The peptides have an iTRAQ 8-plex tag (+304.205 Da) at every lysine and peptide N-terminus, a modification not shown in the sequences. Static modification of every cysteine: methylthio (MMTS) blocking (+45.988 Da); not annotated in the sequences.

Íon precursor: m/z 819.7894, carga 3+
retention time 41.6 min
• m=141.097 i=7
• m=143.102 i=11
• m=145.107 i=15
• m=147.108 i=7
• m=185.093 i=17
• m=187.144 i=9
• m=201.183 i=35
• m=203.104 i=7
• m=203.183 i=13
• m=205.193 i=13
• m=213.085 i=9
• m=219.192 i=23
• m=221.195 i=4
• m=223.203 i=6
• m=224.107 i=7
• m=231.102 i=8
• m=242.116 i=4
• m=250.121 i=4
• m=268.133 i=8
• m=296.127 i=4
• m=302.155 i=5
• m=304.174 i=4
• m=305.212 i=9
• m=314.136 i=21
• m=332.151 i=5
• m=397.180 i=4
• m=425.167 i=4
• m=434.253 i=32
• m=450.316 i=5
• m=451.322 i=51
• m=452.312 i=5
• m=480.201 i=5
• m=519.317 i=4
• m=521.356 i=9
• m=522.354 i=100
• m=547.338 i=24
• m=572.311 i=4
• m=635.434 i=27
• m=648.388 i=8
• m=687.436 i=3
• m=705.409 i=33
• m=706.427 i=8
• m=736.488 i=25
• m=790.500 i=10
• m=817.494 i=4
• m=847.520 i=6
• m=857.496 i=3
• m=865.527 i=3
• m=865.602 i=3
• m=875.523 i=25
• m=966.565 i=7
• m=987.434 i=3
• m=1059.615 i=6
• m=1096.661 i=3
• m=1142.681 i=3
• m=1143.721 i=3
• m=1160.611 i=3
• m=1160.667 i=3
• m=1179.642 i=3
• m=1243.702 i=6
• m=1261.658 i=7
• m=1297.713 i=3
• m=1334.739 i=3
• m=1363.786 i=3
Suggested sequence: EITGIGPSTTTETETIAK
Confidence in the match: secure, 99%
Monoisotopic mass: 2456.3471 Da | Precursor error: -0.3 ppm | Matched intensity: 56% | Backbone bonds with an ion: 13 of 17 | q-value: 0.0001 | Protein: Vacuolar protein sorting-associated protein 26A (VPS26A, O75436) | Observed mass: 2456.346 Da
Annotated peaks: int(PS) 185.093, int(TT) 203.104, int(GPS) 242.116, cleaved tag 305.212, b1+ 434.253, y1+ 451.322, y2+ 522.354, b2+ 547.338, y3+ 635.434, b3+ 648.388, b4+ 705.409, y4+ 736.488, y5-H2O+ 847.520, b6-H2O+ 857.496, y5+ 865.527, b6+ 875.523, y6+ 966.565, b8+ 1059.615, b9+ 1160.667, y8-NH3+ 1179.642, b10-H2O+ 1243.702, y9+ 1297.713

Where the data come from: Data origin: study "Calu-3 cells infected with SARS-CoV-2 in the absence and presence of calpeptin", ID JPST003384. Derived from Homo sapiens. The sample: strain: Calu-3; material: cells. Protein digestion was performed with trypsin. MS/MS acquired on TripleTOF 5600.